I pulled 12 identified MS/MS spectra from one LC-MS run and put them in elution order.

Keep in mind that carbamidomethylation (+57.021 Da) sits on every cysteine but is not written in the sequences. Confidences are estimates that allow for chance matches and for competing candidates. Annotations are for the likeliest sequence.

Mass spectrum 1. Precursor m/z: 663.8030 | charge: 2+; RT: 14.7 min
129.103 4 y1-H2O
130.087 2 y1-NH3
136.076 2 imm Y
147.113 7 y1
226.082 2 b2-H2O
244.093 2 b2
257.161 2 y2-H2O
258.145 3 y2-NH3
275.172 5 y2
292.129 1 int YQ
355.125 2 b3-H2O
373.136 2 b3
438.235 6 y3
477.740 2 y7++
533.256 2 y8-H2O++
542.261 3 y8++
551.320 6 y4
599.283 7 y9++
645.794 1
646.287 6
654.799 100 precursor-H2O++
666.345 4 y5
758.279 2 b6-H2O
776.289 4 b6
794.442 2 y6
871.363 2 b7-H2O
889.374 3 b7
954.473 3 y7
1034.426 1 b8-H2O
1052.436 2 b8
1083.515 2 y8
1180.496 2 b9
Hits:
1. ENECKDIYQK (0.99)
Theoretical neutral mass: 1325.5922 Da | Mass error: -0.5 ppm | Bond coverage: 9 of 9 | Residues the ladder does not order: none

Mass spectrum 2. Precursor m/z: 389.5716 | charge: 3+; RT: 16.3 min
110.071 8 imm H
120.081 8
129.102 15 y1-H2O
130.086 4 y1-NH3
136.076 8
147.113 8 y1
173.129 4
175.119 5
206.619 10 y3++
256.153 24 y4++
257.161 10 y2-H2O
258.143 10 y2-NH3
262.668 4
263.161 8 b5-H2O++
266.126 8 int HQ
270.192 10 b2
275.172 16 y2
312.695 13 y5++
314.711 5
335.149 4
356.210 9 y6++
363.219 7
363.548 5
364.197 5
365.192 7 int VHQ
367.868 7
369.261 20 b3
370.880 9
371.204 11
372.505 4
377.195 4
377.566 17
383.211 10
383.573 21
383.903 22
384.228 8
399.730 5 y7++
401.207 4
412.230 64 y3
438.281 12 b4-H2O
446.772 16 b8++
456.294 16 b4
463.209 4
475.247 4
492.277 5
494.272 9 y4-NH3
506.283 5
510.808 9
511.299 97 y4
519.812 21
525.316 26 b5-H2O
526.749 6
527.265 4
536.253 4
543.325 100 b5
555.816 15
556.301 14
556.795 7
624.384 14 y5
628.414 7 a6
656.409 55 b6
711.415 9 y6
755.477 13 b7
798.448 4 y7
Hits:
1. RIVSSIVHQK (0.99)
Theoretical neutral mass: 1165.6931 Da | Mass error: -0.1 ppm | Bond coverage: 8 of 9 | Residues the ladder does not order: R1-I2

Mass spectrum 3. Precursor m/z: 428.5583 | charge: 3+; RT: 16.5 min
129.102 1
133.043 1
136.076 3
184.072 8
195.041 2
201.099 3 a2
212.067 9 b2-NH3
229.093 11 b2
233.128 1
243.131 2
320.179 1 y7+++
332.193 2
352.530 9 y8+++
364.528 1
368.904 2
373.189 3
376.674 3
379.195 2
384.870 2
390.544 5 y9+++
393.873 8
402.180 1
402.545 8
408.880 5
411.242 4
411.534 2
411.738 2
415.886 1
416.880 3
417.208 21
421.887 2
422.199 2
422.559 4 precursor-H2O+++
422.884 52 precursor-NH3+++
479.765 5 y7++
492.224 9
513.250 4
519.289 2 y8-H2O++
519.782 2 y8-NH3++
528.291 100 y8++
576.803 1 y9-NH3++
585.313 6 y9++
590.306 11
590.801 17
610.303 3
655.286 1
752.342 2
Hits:
1. NNPHTREIFR (0.90)
Theoretical neutral mass: 1282.6531 Da | Mass error: +0.0 ppm | Bond coverage: 3 of 9 | Residues the ladder does not order: H4-R10

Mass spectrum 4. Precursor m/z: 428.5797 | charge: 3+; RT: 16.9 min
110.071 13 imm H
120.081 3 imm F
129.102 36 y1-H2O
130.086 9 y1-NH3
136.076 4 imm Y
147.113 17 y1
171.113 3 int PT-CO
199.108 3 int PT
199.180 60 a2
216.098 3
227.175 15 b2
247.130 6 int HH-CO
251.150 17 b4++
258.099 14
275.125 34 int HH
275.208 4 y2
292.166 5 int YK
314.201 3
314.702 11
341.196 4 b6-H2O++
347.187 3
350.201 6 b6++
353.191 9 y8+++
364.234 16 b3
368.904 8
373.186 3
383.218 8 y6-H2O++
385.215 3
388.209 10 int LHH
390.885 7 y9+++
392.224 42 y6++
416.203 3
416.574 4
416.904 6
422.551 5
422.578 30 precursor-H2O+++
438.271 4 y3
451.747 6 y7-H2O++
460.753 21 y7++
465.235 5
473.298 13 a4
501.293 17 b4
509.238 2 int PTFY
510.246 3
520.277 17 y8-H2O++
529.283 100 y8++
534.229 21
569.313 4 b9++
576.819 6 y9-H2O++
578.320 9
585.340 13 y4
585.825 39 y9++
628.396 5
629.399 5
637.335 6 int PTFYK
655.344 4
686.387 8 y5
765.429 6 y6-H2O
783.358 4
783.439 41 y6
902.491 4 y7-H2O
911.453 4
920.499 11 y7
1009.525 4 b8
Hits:
1. LLHHPTFYKK (0.99)
Theoretical neutral mass: 1282.7186 Da | Mass error: -1.1 ppm | Bond coverage: 9 of 9 | Residues the ladder does not order: none

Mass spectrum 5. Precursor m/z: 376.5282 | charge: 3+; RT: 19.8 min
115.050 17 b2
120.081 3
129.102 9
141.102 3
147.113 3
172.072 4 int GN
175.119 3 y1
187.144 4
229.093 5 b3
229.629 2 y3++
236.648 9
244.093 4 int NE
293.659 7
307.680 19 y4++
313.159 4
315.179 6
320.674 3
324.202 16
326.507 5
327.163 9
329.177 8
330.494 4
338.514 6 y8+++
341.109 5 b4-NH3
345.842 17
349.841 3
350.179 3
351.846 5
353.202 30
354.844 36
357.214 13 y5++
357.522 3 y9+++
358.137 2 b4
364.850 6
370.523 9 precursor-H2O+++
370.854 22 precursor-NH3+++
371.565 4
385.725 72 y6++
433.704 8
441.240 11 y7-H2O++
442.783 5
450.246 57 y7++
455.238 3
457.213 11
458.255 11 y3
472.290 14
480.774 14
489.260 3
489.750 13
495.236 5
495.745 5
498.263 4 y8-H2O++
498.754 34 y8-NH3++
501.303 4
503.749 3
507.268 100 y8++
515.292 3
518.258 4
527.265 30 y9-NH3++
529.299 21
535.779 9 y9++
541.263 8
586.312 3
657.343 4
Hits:
1. GGNEGVRPWR (0.99)
Theoretical neutral mass: 1126.5632 Da | Mass error: -0.4 ppm | Bond coverage: 8 of 9 | Residues the ladder does not order: P8-W9

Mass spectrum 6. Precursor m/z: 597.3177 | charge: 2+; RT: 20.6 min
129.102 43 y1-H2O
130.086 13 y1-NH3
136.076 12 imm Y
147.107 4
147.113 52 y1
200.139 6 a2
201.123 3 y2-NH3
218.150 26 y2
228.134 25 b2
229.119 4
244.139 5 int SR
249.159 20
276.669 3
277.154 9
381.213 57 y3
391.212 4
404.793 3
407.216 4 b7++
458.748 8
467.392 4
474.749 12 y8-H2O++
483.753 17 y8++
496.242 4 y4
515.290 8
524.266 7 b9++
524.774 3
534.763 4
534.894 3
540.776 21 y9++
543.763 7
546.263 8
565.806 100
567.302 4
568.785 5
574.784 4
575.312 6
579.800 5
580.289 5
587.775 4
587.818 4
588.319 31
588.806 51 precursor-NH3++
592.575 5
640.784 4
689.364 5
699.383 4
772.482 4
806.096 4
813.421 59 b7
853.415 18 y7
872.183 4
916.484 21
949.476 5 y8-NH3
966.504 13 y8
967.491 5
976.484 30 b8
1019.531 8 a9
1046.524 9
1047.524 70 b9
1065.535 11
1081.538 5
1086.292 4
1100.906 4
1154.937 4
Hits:
1. LNISRNDYAK (0.99)
Theoretical neutral mass: 1192.6200 Da | Mass error: +0.7 ppm | Bond coverage: 7 of 9 | Residues the ladder does not order: S4-N6

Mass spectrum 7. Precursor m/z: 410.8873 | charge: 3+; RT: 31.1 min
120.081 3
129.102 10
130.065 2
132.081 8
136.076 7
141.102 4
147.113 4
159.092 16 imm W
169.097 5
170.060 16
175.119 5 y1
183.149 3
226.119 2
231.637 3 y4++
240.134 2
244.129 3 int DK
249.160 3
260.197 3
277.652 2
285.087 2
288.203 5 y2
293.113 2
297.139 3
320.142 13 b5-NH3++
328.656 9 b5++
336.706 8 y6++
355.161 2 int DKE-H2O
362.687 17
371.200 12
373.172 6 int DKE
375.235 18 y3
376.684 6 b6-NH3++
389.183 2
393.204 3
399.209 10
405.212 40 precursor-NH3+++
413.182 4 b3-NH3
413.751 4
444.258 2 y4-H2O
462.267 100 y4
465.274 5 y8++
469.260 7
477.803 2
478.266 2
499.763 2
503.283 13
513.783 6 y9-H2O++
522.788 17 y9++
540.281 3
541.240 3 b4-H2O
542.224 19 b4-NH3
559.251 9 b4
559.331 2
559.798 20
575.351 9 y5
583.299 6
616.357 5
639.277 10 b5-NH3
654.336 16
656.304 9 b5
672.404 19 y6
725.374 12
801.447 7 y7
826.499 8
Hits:
1. WDKEPLSSLR (0.99)
Theoretical neutral mass: 1229.6404 Da | Mass error: -0.3 ppm | Bond coverage: 9 of 9 | Residues the ladder does not order: none

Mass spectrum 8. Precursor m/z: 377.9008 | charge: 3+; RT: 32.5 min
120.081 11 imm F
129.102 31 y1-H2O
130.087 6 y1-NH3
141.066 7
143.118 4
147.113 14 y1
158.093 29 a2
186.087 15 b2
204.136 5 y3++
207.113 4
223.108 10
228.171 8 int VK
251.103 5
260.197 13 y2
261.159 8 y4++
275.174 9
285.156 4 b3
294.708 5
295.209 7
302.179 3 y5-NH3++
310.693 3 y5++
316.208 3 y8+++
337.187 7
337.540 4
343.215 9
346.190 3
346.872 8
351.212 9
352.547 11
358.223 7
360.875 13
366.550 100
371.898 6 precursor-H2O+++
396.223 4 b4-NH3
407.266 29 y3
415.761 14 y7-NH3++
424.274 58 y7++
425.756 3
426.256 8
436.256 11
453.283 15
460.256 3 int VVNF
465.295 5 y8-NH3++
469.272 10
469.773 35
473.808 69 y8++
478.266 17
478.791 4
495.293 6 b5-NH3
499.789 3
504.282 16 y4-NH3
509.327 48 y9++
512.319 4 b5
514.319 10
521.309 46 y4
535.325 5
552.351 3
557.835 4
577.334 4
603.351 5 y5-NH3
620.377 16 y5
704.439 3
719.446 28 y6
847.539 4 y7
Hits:
1. NAVKVVNFIK (0.99)
Theoretical neutral mass: 1130.6812 Da | Mass error: -0.5 ppm | Bond coverage: 9 of 9 | Residues the ladder does not order: none

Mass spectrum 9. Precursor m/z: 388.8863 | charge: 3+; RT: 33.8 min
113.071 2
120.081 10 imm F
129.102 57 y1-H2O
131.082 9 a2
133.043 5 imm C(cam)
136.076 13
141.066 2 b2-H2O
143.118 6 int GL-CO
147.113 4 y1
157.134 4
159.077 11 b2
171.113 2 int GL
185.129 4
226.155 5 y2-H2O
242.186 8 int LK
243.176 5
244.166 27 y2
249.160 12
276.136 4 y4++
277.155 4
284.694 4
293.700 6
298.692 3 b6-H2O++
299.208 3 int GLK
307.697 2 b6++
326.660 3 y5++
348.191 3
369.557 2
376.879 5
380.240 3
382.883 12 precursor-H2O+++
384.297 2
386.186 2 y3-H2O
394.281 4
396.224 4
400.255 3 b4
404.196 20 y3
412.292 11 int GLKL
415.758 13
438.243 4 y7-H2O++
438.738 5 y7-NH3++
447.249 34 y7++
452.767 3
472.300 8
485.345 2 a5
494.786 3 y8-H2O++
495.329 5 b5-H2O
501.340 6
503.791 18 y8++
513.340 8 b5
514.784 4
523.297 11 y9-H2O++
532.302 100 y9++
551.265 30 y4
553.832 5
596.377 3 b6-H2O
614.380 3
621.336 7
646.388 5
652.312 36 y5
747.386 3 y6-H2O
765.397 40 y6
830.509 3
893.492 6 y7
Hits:
1. TGLKLTFCPK (0.99)
Theoretical neutral mass: 1163.6373 Da | Mass error: -0.2 ppm | Bond coverage: 9 of 9 | Residues the ladder does not order: none

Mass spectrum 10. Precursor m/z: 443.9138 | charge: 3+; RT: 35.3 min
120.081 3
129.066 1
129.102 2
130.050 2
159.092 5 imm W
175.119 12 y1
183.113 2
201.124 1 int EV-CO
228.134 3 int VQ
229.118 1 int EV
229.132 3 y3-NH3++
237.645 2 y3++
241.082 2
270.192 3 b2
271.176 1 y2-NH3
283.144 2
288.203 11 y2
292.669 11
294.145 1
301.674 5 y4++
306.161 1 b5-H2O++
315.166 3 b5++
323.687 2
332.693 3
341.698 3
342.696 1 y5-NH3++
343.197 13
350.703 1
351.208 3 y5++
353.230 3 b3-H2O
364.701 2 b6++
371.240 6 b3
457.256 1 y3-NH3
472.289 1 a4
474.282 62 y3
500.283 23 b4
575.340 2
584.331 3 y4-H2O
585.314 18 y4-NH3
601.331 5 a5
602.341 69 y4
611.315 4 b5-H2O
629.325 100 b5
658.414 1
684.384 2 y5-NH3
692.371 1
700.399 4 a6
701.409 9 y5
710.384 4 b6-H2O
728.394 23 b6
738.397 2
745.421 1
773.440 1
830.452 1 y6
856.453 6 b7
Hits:
1. RLTEEVQWLR (0.99)
Theoretical neutral mass: 1328.7201 Da | Mass error: -0.4 ppm | Bond coverage: 8 of 9 | Residues the ladder does not order: R1-L2

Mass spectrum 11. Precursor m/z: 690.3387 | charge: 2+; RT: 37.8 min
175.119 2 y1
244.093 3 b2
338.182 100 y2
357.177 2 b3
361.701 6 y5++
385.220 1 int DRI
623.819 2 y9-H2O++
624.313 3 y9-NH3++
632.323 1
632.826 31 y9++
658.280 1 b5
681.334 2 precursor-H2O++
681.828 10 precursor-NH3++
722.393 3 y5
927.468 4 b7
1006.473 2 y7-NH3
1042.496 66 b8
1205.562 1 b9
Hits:
1. DQLWDRIDYR (0.99)
Theoretical neutral mass: 1378.6630 Da | Mass error: -0.1 ppm | Bond coverage: 7 of 9 | Residues the ladder does not order: W4-D5, R6-I7

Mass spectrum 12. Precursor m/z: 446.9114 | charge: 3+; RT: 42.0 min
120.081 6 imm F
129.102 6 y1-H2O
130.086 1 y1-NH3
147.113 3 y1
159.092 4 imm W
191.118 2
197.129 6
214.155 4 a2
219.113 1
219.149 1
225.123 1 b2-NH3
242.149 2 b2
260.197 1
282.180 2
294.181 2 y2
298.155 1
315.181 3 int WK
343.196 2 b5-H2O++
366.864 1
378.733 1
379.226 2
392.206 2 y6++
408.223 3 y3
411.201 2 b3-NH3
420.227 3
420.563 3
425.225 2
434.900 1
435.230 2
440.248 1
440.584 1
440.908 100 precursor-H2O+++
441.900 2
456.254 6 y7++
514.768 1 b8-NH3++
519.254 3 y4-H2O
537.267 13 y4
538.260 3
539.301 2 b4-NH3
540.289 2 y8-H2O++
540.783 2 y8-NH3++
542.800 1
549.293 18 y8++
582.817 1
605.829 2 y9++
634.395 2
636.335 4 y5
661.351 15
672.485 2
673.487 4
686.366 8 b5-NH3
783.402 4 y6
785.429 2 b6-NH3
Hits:
1. QIWKFVENFK (0.99)
Theoretical neutral mass: 1337.7132 Da | Mass error: -0.6 ppm | Bond coverage: 9 of 9 | Residues the ladder does not order: none

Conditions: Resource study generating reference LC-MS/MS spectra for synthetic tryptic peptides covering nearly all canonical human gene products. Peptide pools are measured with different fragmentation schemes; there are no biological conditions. The method of fragmentation was HCD. Material: synthetic peptides.